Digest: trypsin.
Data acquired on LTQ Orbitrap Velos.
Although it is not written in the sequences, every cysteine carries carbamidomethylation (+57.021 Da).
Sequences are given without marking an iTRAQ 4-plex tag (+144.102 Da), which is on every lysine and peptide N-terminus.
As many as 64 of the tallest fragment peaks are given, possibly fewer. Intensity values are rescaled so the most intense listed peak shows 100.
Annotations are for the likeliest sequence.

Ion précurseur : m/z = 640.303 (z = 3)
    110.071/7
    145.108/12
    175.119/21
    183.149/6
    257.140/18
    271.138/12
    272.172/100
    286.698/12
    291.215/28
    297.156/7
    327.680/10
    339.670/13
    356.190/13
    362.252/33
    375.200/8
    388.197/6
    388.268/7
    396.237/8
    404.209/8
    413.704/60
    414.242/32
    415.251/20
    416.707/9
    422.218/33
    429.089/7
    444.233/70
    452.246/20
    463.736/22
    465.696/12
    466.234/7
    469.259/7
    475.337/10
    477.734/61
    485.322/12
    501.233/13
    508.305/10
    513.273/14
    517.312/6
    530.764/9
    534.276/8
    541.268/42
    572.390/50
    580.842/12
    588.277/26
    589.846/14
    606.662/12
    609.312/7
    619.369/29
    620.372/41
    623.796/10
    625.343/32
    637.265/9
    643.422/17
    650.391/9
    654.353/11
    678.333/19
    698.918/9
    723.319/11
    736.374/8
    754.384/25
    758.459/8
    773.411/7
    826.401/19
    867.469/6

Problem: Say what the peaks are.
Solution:
  175.119 y1
  272.172 y2
  723.319 y6
  404.209 b2
  541.268 b3
  271.138 b3(2+)
  654.353 b4
  327.680 b4(2+)
  356.190 b5(2+)
  826.401 b6
  413.704 b6(2+)
  477.734 b7(2+)
  534.276 b8(2+)
  625.343 y6-98
  754.384 y7-98
  867.469 y8-98
  513.273 a3
  110.071 imm. H
  145.108 tag ion

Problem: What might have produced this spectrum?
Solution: VCHLGDQLEGVNT(+79.97)PR (confident)

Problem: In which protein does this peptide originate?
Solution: Exocyst complex component 5 (EXOC5, O00471), residues 110 to 124.

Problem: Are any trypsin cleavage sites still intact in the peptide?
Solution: No missed cleavages.

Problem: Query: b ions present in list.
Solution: b2, b3, b4, b5, b6, b7 and b8.